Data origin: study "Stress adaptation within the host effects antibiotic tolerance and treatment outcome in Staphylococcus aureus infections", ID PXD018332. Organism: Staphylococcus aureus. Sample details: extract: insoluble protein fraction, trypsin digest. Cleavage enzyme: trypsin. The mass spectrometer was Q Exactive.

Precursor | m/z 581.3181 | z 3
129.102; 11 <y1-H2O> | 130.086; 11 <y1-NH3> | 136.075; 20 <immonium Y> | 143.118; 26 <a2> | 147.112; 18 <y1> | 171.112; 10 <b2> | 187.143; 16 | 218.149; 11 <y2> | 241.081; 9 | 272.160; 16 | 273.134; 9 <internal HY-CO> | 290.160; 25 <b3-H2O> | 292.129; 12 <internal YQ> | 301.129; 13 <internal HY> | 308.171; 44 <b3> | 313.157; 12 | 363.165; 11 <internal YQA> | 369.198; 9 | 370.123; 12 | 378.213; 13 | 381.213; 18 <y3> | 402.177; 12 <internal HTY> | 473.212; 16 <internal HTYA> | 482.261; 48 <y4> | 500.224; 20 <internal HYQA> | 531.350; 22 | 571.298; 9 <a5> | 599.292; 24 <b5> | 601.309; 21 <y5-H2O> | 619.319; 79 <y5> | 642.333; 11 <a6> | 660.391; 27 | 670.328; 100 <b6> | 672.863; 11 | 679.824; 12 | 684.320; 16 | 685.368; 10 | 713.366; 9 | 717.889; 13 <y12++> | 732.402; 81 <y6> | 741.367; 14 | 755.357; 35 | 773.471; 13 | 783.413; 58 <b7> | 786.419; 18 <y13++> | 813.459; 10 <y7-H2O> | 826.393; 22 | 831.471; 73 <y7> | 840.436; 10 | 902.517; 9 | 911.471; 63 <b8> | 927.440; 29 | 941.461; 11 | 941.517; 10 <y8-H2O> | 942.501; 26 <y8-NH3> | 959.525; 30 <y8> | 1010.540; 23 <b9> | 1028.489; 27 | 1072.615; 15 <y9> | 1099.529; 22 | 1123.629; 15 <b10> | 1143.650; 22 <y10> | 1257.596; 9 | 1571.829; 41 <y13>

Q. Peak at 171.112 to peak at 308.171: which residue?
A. Observed difference: 137.059. Matching residue: histidine (H). Residue mass: 137.059.

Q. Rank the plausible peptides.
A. GLHYQALQVLHTYAK, probability 99%
Further peaks fit a co-eluting peptide: GITITSAATTAAWEGHR/3 at m/z 581.63, with 272.160 [b3] | 369.198 [y3] | 684.320 [y5] | 755.357 [y6] | 826.393 [y7] | 927.440 [y8] | 1028.489 [y9] | 1099.529 [y10] | 1257.596 [y12]